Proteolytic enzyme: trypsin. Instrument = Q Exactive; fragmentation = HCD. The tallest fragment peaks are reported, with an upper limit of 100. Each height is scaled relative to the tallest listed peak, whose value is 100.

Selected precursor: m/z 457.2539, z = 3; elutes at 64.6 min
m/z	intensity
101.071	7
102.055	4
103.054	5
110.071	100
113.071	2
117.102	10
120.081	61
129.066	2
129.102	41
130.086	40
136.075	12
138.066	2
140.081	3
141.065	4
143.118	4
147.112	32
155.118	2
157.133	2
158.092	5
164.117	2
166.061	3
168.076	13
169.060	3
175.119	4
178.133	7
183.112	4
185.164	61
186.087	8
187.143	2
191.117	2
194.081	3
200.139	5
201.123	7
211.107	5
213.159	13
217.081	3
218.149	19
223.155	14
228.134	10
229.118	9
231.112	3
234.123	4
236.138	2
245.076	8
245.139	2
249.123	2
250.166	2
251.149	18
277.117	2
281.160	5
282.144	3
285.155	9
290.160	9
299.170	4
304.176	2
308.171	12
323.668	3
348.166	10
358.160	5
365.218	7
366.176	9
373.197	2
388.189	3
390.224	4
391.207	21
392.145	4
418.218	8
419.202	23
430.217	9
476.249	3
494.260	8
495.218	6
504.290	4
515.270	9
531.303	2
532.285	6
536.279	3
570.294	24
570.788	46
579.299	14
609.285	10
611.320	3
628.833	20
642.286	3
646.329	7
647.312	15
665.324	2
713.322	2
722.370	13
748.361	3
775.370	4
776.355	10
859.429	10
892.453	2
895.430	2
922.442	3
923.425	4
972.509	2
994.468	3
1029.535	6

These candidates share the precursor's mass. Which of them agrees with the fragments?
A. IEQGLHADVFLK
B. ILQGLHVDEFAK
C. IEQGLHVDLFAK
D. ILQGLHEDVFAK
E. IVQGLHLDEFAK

Choose E, IVQGLHLDEFAK. Number of matched b and y ions: 2 for A, 7 for B, 6 for C, 6 for D and 15 for E.

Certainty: 0.99
Marked peaks:
m/z 110.071: H immonium
m/z 185.164: a2
m/z 120.081: F immonium
m/z 570.788: y10-NH3^2
m/z 129.102: y1-H2O
m/z 130.086: y1-NH3
m/z 147.112: y1
m/z 570.294: y10-H2O^2
m/z 628.833: y11^2
m/z 218.149: y2
m/z 251.149: LH internal
m/z 223.155: LH-CO internal
m/z 579.299: y10^2
m/z 722.370: y6
m/z 213.159: b2
m/z 308.171: GLH internal
m/z 228.134: VQ internal
m/z 609.285: y5
m/z 859.429: y7
m/z 430.217: y7^2
m/z 366.176: HLD internal
m/z 515.270: y9^2
m/z 285.155: VQG internal
m/z 229.118: LD internal
m/z 245.076: DE internal
m/z 186.087: QG internal
m/z 494.260: y4
m/z 101.071: Q immonium
m/z 365.218: y3
m/z 201.123: y2-NH3
m/z 495.218: HLDE internal
m/z 1029.535: y9
m/z 200.139: y2-H2O
m/z 358.160: LDE internal
m/z 158.092: QG-CO internal
m/z 299.170: QGL internal
m/z 392.145: DEF internal
m/z 102.055: E immonium
m/z 183.112: y3^2
m/z 476.249: y4-H2O
m/z 217.081: DE-CO internal
m/z 249.123: EF-CO internal
m/z 972.509: y8
m/z 277.117: EF internal